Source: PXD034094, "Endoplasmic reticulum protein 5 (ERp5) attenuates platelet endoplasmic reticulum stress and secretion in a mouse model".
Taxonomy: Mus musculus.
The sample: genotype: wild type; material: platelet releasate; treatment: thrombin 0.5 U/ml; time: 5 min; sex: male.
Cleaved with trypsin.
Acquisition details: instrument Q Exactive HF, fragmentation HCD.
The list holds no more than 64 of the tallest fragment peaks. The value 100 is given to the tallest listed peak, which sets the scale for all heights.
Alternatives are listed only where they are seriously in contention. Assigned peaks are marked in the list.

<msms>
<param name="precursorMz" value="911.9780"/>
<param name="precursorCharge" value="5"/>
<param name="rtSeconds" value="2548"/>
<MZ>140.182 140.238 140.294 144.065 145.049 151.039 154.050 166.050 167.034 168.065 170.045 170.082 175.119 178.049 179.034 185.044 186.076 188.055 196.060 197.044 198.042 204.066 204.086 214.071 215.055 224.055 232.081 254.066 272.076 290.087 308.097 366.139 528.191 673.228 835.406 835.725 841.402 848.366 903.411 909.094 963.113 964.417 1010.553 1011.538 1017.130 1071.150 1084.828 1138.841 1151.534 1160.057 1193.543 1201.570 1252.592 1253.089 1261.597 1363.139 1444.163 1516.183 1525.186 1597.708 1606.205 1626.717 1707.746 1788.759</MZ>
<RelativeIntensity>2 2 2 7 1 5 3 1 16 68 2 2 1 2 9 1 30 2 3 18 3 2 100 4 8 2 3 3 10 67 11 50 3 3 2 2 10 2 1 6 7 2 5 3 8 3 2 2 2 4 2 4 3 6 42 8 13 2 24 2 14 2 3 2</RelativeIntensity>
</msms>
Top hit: unassigned
Neutral mass: 4554.854 Da